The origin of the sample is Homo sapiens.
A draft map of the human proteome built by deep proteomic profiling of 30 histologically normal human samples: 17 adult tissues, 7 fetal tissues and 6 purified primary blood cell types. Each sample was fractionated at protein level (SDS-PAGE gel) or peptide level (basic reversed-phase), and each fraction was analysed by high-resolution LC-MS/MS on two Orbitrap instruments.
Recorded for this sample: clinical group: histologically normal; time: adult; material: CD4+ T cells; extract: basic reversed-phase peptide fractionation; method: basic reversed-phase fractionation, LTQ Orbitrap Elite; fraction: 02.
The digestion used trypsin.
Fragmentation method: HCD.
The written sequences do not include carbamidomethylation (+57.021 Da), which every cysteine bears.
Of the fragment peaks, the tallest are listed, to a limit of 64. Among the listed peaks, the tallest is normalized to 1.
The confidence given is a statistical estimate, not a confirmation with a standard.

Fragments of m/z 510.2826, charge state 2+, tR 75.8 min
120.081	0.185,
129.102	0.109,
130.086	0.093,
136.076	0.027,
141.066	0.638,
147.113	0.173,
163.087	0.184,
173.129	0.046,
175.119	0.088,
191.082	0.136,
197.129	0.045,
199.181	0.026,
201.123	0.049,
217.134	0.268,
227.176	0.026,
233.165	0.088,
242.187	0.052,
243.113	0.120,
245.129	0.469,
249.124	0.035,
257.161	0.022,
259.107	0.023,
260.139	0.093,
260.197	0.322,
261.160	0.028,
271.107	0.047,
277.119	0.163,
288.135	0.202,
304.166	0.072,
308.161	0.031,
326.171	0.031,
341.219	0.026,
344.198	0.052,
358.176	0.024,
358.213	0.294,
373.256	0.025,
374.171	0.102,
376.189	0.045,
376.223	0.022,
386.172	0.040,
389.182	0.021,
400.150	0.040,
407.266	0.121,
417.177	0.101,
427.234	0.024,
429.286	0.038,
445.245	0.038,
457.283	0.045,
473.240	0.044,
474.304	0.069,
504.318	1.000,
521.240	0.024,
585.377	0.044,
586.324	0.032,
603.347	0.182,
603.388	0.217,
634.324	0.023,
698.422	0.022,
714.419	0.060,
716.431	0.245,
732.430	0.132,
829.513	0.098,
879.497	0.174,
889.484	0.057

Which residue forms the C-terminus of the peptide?
Lysine (K).

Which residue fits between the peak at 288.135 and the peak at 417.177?
The spacing of 129.042 matches glutamate (E), whose residue mass is 129.043.

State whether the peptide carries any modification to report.
Yes, report carbamylation on the N-terminus.

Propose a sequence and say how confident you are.
1) (+43.01)-PFEVPFLK (secure)

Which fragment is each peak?
  120.081 immonium F
  129.102 y1-18
  130.086 y1-17
  141.066 b1
  147.113 y1
  197.129 VP internal
  217.134 PF-28 internal
  233.165 FL-28 internal
  242.187 y2-18
  245.129 PF internal
  249.124 FE-28 internal
  259.107 FE-18 internal
  260.139 a2
  260.197 y2
  261.160 FL internal
  277.119 FE internal
  288.135 b2
  308.161 EVP-18 internal
  326.171 EVP internal
  344.198 VPF internal
  358.176 FEV-18 internal
  358.213 PFL internal
  376.189 FEV internal
  389.182 a3
  407.266 y3
  417.177 b3
  457.283 VPFL internal
  473.240 FEVP internal
  504.318 y4
  603.388 y5
  714.419 y6-18
  732.430 y6
  879.497 y7

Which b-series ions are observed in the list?
b1, b2 and b3.

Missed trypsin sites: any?
Count: 0.

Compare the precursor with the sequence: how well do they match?
Error in ppm: +1.8 (calculated m/z 510.2817).

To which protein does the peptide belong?
ADP-sugar pyrophosphatase (NUDT5, Q9UKK9), residues 211 to 218.